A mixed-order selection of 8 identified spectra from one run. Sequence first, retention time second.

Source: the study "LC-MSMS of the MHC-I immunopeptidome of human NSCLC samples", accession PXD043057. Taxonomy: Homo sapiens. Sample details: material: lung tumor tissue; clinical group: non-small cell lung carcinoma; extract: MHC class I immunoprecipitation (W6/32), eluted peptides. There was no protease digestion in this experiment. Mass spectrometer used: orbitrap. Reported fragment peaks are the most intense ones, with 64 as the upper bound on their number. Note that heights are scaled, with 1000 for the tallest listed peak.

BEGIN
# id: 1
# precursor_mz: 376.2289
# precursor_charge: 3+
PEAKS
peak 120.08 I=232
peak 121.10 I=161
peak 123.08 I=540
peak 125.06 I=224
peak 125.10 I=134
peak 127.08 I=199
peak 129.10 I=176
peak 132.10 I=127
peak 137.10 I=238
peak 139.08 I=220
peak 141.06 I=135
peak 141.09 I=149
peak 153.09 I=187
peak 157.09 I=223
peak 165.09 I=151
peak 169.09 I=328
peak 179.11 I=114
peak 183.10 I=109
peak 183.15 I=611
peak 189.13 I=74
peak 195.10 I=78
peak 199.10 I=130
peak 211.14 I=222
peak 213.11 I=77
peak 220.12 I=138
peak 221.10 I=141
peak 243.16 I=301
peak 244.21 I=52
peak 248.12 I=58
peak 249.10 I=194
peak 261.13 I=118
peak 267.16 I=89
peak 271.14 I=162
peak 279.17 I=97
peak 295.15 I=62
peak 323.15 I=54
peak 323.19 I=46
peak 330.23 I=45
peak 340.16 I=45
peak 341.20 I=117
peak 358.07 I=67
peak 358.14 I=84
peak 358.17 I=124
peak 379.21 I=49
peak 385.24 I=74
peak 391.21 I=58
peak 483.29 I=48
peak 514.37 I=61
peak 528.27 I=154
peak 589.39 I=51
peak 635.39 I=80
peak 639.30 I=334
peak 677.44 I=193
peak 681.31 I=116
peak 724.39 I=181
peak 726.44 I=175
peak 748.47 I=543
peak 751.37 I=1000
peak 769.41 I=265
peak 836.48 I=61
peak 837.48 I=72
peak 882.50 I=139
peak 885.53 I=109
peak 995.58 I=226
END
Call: IQHAYRLLI, 0.99
Fragment ions:
m/z 748.47: y6+
m/z 769.41: b6+
m/z 995.58: b8+
m/z 677.44: y5+
m/z 882.50: b7+
m/z 132.10: y1+
m/z 885.53: y7+
m/z 514.37: y4+
m/z 379.21: b3+
Eluted at 93.9 min

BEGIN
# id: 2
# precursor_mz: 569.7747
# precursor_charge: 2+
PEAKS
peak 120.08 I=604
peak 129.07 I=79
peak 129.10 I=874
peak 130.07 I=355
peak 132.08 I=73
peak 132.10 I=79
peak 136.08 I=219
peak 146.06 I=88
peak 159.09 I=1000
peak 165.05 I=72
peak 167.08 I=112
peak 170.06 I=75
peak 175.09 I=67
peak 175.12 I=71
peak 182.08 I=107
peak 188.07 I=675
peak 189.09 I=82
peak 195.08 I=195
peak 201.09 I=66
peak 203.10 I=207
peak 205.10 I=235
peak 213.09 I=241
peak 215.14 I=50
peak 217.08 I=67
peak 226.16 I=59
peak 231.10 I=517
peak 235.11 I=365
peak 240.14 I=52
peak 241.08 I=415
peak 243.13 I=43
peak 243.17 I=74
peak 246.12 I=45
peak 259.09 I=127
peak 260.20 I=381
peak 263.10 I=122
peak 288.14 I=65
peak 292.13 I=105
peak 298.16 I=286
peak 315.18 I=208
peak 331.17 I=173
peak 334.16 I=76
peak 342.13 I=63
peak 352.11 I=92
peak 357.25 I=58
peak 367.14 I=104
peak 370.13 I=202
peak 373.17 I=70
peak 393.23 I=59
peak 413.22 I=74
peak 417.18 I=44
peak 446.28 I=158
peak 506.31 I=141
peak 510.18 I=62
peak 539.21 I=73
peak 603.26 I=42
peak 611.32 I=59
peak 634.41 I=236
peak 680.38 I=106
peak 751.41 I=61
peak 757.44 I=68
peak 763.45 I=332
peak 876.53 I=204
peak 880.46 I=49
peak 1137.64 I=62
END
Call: EEEASFWKI, 0.99
Fragment ions:
m/z 159.09: imm W
m/z 120.08: imm F
m/z 231.10: a2+
m/z 241.08: b2-H2O+
m/z 260.20: y2+
m/z 370.13: b3-H2O+
m/z 446.28: y3+
m/z 259.09: b2+
m/z 680.38: y5+
m/z 132.10: y1+
m/z 243.17: y2-NH3+
m/z 751.41: y6+
m/z 880.46: y7+
Eluted at 108.1 min

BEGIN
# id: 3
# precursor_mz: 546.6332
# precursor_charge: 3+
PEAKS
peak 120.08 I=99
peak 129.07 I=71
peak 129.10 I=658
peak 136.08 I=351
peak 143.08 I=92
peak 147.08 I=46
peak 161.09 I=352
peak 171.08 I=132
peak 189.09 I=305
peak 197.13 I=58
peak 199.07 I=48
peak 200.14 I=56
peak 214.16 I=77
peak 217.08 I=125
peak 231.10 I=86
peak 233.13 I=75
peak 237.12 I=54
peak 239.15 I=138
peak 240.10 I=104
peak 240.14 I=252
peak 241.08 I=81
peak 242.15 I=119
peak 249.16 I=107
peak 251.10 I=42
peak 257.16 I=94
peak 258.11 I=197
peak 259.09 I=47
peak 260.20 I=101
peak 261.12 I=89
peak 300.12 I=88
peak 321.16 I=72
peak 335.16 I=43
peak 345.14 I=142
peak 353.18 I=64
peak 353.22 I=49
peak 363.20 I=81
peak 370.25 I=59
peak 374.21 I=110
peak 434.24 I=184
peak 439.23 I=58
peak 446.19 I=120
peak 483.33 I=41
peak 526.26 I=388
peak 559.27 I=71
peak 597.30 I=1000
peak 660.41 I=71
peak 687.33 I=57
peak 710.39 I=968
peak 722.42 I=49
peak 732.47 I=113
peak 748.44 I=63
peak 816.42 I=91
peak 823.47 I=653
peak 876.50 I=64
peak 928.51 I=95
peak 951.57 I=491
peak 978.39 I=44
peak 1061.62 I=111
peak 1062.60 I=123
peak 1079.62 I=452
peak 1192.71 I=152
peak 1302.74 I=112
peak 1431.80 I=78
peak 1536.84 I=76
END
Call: TSEQIQKLLASTRY, 0.99
Fragment ions:
m/z 597.30: y5+
m/z 710.39: y6+
m/z 823.47: y7+
m/z 951.57: y8+
m/z 1079.62: y9+
m/z 526.26: y4+
m/z 161.09: a2+
m/z 136.08: imm Y
m/z 189.09: b2+
m/z 258.11: int. EQ
m/z 1192.71: y10+
m/z 345.14: int. SEQ
m/z 171.08: b2-H2O+
m/z 217.08: int. SE
m/z 1062.60: y9-NH3+
m/z 446.19: b4+
m/z 242.15: int. QI
m/z 1061.62: y9-H2O+
m/z 240.10: int. EQ-H2O
m/z 928.51: b8+
m/z 257.16: int. QK
m/z 300.12: b3-H2O+
m/z 1431.80: y12-H2O+
m/z 214.16: int. QI-CO
m/z 1536.84: y13+
m/z 321.16: y2-NH3+
m/z 559.27: b5+
m/z 370.25: int. IQK
m/z 439.23: y3+
m/z 687.33: b6+
m/z 199.07: int. SE-H2O
m/z 483.33: int. IQKL
Eluted at 95.4 min

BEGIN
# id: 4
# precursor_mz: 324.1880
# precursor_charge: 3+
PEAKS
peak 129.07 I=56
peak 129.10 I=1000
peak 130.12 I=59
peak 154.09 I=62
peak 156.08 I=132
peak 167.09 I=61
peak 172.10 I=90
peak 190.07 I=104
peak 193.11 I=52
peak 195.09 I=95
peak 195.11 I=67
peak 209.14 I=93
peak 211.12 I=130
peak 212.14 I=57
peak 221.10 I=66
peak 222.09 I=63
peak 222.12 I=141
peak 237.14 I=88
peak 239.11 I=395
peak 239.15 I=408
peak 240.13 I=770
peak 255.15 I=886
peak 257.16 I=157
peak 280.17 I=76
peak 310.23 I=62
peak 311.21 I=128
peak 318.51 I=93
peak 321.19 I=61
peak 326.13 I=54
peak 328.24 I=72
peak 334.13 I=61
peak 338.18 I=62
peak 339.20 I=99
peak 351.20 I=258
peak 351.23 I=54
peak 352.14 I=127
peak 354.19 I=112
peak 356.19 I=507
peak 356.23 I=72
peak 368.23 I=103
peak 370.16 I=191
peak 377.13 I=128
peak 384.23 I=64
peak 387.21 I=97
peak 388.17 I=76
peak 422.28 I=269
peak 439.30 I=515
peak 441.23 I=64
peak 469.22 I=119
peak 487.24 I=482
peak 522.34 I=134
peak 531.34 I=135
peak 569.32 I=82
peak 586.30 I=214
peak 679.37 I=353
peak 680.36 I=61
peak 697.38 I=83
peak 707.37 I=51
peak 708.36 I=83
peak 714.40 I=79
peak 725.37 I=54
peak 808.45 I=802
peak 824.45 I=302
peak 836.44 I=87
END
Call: KQKVMTHV, 0.99
Fragment ions:
m/z 255.15: y2+
m/z 240.13: b2-NH3+
m/z 356.19: y3+
m/z 487.24: y4+
m/z 239.15: b2-H2O+
m/z 824.45: y7-H2O+
m/z 586.30: y5+
m/z 370.16: int. MTH
m/z 257.16: b2+
m/z 352.14: int. MTH-H2O
m/z 469.22: y4-H2O+
m/z 368.23: b3-NH3+
m/z 318.51: precursor-NH3+++
m/z 237.14: y2-H2O+
m/z 836.44: b7-NH3+
m/z 714.40: y6+
m/z 356.23: int. QKV
m/z 338.18: y3-H2O+
Eluted at 20.4 min

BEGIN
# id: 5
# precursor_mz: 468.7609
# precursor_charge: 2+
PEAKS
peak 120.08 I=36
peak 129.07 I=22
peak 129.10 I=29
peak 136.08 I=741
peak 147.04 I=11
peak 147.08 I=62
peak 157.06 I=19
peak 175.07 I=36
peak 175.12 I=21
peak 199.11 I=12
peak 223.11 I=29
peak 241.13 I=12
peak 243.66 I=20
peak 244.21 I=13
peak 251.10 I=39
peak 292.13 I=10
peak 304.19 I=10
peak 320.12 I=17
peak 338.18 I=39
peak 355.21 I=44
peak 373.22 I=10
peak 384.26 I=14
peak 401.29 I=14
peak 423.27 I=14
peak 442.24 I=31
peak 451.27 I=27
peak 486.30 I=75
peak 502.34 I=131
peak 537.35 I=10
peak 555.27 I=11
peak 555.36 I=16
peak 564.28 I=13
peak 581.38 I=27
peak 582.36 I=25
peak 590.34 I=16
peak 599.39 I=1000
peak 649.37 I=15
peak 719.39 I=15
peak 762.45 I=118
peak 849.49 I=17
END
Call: SSYPTRLI, 0.99
Fragment ions:
m/z 599.39: y5+
m/z 136.08: imm Y
m/z 502.34: y4+
m/z 762.45: y6+
m/z 147.08: a2+
m/z 355.21: int. PTR
m/z 251.10: int. SY
m/z 175.07: b2+
m/z 223.11: int. SY-CO
m/z 581.38: y5-H2O+
m/z 582.36: y5-NH3+
m/z 157.06: b2-H2O+
m/z 320.12: b3-H2O+
m/z 849.49: y7+
m/z 384.26: y3-NH3+
m/z 401.29: y3+
m/z 199.11: int. PT
m/z 373.22: y6-NH3++
Eluted at 72.5 min

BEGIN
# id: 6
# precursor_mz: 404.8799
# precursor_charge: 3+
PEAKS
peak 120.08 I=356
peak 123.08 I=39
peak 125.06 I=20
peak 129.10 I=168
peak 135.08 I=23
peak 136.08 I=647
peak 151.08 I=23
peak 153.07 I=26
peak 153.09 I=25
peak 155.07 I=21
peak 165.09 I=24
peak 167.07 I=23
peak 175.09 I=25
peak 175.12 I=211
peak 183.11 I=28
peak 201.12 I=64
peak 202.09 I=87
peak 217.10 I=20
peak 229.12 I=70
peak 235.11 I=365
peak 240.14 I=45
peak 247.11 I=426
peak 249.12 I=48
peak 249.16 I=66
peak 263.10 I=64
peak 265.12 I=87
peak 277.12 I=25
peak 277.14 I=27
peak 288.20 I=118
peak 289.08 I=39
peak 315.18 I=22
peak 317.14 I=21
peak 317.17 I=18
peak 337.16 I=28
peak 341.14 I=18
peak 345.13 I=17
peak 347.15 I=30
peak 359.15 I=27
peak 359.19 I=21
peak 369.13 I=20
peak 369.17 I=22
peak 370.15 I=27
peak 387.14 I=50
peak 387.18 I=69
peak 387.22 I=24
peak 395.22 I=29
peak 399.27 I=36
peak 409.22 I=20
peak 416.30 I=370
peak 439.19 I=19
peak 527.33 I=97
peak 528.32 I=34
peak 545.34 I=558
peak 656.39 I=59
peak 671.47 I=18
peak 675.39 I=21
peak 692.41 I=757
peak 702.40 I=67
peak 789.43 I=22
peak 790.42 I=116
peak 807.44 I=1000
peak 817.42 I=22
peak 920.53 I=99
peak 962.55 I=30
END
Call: EYIDFEKIR, 0.99
Fragment ions:
m/z 807.44: y6+
m/z 692.41: y5+
m/z 136.08: imm Y
m/z 545.34: y4+
m/z 416.30: y3+
m/z 235.11: int. DF-CO
m/z 120.08: imm F
m/z 175.12: y1+
m/z 288.20: y2+
m/z 790.42: y6-NH3+
m/z 920.53: y7+
m/z 527.33: y4-H2O+
m/z 265.12: a2+
m/z 229.12: int. ID
m/z 263.10: int. DF
m/z 201.12: int. ID-CO
m/z 249.12: int. FE-CO
m/z 399.27: y3-NH3+
m/z 528.32: y4-NH3+
m/z 395.22: y6-H2O++
m/z 277.12: int. FE
m/z 789.43: y6-H2O+
m/z 675.39: y5-NH3+
Eluted at 80.3 min

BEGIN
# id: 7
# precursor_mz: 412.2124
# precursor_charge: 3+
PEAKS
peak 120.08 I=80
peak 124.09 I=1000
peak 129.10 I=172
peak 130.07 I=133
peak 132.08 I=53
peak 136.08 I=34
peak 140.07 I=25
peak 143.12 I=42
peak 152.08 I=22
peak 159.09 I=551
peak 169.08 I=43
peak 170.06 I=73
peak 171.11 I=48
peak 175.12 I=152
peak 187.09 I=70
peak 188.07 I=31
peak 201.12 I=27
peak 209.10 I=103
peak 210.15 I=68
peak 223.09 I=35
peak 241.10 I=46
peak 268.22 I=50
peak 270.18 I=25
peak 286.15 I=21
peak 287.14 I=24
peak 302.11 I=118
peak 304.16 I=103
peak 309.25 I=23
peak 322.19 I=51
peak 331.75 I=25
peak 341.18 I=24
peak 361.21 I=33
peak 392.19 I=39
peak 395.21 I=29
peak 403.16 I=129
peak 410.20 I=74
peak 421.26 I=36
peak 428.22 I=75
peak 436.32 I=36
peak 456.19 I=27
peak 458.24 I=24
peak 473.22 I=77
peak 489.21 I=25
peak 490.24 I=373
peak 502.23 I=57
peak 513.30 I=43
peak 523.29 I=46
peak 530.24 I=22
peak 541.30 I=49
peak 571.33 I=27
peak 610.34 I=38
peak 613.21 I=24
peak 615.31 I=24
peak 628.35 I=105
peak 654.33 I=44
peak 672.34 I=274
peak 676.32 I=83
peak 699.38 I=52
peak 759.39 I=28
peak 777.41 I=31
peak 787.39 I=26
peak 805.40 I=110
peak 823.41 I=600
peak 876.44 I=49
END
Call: ETKSLWWER, 0.99
Fragment ions:
m/z 159.09: imm W
m/z 490.24: y3+
m/z 175.12: y1+
m/z 304.16: y2+
m/z 676.32: y4+
m/z 473.22: y3-NH3+
m/z 428.22: b4-H2O+
m/z 876.44: y6+
m/z 541.30: b5-H2O+
m/z 395.21: y5++
m/z 341.18: b3-H2O+
m/z 287.14: y2-NH3+
m/z 286.15: y2-H2O+
Eluted at 83.4 min

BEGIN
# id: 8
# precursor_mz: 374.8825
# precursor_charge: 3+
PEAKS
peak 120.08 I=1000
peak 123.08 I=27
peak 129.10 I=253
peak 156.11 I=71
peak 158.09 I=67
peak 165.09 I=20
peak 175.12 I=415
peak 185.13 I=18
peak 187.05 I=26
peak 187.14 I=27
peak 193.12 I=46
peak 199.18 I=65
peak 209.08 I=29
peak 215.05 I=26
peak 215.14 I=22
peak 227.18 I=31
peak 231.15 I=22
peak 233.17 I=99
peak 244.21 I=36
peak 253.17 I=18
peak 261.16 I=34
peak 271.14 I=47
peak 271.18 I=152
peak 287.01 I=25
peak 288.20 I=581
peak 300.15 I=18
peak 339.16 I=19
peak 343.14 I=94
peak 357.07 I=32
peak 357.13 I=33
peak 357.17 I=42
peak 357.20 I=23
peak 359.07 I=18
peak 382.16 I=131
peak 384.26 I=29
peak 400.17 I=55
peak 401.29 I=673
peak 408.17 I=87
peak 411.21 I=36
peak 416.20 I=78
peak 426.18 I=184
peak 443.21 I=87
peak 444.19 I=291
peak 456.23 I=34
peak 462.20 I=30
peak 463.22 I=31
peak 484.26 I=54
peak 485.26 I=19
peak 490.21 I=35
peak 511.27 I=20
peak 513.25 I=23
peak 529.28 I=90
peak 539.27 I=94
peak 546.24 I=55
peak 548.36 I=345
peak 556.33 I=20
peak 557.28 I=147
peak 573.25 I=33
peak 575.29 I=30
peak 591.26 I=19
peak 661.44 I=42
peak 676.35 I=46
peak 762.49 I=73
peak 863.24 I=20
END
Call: ECKTLFILR, 0.99
Fragment ions:
m/z 120.08: imm F
m/z 401.29: y3+
m/z 288.20: y2+
m/z 175.12: y1+
m/z 548.36: y4+
m/z 444.19: b4-H2O+
m/z 271.18: y2-NH3+
m/z 557.28: b5-H2O+
m/z 233.17: int. LF-CO
m/z 343.14: b3-H2O+
m/z 762.49: y6+
m/z 158.09: y1-NH3+
m/z 199.18: int. IL-CO
m/z 661.44: y5+
m/z 261.16: int. LF
m/z 227.18: int. IL
m/z 462.20: b4+
m/z 575.29: b5+
m/z 384.26: y3-NH3+
m/z 187.14: int. TL-CO
m/z 215.05: b2-H2O+
m/z 215.14: int. TL
Eluted at 94.7 min